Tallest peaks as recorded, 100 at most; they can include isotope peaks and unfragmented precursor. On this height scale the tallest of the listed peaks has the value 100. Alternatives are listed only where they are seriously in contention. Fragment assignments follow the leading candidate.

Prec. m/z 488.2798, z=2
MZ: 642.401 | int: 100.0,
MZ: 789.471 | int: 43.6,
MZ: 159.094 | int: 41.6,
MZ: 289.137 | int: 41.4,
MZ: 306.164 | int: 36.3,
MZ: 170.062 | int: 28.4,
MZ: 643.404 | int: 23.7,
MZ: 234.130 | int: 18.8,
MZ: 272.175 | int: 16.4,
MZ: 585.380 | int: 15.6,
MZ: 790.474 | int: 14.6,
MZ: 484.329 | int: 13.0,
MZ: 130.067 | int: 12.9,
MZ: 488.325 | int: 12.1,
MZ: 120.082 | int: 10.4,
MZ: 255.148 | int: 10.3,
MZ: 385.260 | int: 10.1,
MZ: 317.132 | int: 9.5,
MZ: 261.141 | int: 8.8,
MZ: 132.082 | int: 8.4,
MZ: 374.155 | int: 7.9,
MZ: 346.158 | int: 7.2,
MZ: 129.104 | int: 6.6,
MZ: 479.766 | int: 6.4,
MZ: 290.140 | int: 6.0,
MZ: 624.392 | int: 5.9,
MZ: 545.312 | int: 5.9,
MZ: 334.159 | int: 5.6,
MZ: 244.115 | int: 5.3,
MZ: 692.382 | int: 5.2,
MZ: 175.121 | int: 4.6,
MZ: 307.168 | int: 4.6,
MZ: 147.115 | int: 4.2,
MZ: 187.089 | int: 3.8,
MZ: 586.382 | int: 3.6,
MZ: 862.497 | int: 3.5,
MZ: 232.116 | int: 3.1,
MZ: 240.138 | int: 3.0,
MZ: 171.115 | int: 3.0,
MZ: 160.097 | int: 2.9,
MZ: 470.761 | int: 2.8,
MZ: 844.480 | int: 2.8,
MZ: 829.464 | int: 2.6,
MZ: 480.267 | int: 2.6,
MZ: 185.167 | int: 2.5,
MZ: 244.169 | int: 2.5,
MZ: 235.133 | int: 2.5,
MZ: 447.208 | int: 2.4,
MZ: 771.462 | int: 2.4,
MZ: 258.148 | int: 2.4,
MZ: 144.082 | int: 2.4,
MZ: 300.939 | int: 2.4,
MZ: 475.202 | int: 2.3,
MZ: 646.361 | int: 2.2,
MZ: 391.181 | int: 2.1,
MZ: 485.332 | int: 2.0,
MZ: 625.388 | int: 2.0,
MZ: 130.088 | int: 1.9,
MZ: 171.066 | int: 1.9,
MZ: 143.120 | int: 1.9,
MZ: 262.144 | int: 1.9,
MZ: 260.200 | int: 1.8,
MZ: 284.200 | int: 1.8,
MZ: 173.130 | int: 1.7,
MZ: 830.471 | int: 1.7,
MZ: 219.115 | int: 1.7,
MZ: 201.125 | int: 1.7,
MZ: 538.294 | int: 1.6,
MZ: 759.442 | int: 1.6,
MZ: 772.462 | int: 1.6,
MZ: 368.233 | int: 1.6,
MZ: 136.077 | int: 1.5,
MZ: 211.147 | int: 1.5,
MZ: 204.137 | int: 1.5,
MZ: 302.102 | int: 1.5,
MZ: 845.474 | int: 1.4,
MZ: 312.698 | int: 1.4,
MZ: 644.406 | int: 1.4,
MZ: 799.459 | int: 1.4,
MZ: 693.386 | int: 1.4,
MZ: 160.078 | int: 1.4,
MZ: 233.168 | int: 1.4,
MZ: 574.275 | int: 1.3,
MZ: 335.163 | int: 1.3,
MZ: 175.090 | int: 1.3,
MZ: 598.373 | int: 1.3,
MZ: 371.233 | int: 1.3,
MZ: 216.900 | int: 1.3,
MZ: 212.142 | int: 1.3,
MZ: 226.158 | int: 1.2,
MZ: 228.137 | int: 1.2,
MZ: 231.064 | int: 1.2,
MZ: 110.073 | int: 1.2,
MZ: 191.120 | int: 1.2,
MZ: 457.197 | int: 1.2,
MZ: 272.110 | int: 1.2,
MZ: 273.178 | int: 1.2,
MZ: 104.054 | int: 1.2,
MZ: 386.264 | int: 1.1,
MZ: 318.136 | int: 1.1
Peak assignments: 175.121 y(1); 272.175 y(2); 385.260 y(3); 484.329 y(4); 585.380 y(5); 642.401 y(6); 789.471 y(7); 334.159 b(2); 391.181 b(3); 255.148 y(2)-NH3; 368.233 y(3)-NH3; 624.392 y(6)-H2O; 312.698 y(6)-H2O^2+; 771.462 y(7)-H2O; 306.164 a(2); 479.766 prec-NH3^2+; 173.130 TV-CO internal; 201.125 TV internal; 211.147 IP internal; 240.138 GTV-H2O internal; 258.148 GTV internal; 371.233 GTVI internal; 120.082 imm(F); 159.094 imm(W); 160.097 imm(W) M+1; 273.178 y(2) M+1; 307.168 a(2) M+1; 335.163 b(2) M+1; 386.264 y(3) M+1; 480.267 prec-NH3^2+ M+1; 485.332 y(4) M+1; 586.382 y(5) M+1; 643.404 y(6) M+1; 644.406 y(6) M+2; 772.462 y(7)-H2O M+1; 790.474 y(7) M+1
Proposed sequence: WFGTVIPR (99%)
Chemical formula: C48H70N12O10
Precursor mass error: +11.5 ppm
Share of listed intensity explained: 59%
Observed mass: 974.545 Da
Residues the ladder does not order: none

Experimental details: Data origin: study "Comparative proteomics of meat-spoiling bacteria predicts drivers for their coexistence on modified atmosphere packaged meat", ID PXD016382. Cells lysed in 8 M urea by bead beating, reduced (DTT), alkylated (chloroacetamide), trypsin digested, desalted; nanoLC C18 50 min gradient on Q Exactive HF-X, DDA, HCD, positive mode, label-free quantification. Conditions of this sample: material: bacterial cells; medium: meat simulation medium; time: exponential growth phase. The enzyme used for digestion was trypsin. Note that the data were acquired on Q Exactive HF-X with HCD fragmentation.